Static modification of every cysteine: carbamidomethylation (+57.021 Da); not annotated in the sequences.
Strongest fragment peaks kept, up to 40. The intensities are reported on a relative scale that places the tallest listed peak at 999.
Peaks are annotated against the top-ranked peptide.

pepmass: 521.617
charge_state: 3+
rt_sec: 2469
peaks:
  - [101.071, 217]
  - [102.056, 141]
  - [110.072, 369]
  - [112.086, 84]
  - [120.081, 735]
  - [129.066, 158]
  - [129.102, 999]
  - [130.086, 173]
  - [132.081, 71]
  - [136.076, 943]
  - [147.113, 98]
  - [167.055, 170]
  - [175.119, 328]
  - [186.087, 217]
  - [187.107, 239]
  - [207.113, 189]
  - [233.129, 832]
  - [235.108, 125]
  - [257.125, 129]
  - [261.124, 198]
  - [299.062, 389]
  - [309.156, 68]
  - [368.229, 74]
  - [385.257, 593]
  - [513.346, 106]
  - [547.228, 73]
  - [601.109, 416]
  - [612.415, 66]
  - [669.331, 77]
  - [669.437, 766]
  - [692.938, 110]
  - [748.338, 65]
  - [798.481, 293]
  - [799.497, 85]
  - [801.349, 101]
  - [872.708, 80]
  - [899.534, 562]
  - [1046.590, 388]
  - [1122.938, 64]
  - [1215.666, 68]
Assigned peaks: 175.119 y1 +R | 385.257 y3 +PL | 513.346 y4 +K | 612.415 y5 +V | 669.437 y6 +G | 798.481 y7 +E | 899.534 y8 +T | 1046.590 y9 +F | 261.124 b2 +PY | 368.229 y3-NH3 | 748.338 b7-NH3 | 233.129 a2 | 129.066 AG internal | 186.087 GQ internal | 207.113 YA-CO internal | 235.108 YA internal | 257.125 AGQ internal | 101.071 immonium Q | 102.056 immonium E | 112.086 immonium R-NH3 | 120.081 immonium F | 136.076 immonium Y
Candidates, best first:
1. PYAGQFTEGVKPLR: 0.99
Mods: none; Theoretical neutral mass: 1561.8253 Da; Intensity explained: 66%; Bonds covered: 9 of 13; Neutral mass: 1561.829 Da

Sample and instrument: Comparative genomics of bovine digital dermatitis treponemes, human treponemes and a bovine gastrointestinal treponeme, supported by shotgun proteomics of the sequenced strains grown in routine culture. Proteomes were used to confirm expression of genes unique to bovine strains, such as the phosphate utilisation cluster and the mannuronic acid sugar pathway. Sample conditions: organism: Treponema pedis; material: cell pellet. Proteins were digested with trypsin. Analysis was carried out on Q Exactive.